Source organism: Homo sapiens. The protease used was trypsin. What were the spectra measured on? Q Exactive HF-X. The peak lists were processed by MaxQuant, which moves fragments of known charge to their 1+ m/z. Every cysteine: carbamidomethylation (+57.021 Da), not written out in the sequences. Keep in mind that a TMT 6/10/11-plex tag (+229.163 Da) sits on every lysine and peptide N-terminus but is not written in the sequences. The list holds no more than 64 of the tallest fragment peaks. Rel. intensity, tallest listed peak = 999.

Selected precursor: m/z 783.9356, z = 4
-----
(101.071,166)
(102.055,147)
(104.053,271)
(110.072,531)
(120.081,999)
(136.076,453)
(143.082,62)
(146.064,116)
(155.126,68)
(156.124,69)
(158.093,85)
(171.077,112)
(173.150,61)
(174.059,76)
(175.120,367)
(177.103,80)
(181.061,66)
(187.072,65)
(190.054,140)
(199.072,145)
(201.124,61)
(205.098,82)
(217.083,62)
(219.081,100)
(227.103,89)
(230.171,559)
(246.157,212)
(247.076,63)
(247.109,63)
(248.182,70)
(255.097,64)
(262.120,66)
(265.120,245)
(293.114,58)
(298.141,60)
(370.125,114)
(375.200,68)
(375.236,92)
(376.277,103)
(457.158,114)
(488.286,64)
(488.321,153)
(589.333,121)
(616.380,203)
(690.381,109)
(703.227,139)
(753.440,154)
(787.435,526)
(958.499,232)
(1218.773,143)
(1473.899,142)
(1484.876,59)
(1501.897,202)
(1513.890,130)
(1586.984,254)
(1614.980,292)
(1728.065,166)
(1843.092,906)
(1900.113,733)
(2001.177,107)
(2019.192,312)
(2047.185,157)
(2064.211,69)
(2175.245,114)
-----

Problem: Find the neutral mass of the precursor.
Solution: The neutral mass is 3131.713 Da, from (m/z − 1.00728) × 4.

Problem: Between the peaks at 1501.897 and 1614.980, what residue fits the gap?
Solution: Gap of 113.083 observed, consistent with residue mass 113.084 for leucine or isoleucine (L/I).

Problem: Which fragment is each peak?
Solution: y1 at 175.120, y2 at 246.157, y3 at 375.200, y4 at 488.286, y5 at 589.333, y6 at 690.381, y7 at 787.435, y9 at 958.499, b10 at 1501.897, b11 at 1614.980, b12 at 1728.065, b13 at 1843.092, b14 at 1900.113, b15 at 2047.185, b16 at 2175.245, y1-NH3 at 158.093, b10-NH3 at 1484.876, a10 at 1473.899, a11 at 1586.984, a15 at 2019.192, internal GF-CO at 177.103, internal GF at 205.098, internal GGF at 262.120, imm Q at 101.071, imm E at 102.055, imm F at 120.081, tag ion at 230.171

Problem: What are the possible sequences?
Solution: ETAKRPVGGFLLDGFQGNPTTLEAR
ID confidence: high

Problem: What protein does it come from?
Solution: Queuine tRNA-ribosyltransferase accessory subunit 2 (QTRT2, Q9H974), residues 208 to 232.

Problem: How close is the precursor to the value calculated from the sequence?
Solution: The m/z should be 783.9356 in theory, so the error is 0.0 ppm.

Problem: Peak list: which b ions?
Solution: b10, b11, b12, b13, b14, b15 and b16.

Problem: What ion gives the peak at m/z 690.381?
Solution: The ion observed at m/z 690.381 is y6. It represents the last 6 residues (TTLEAR), charge 1+.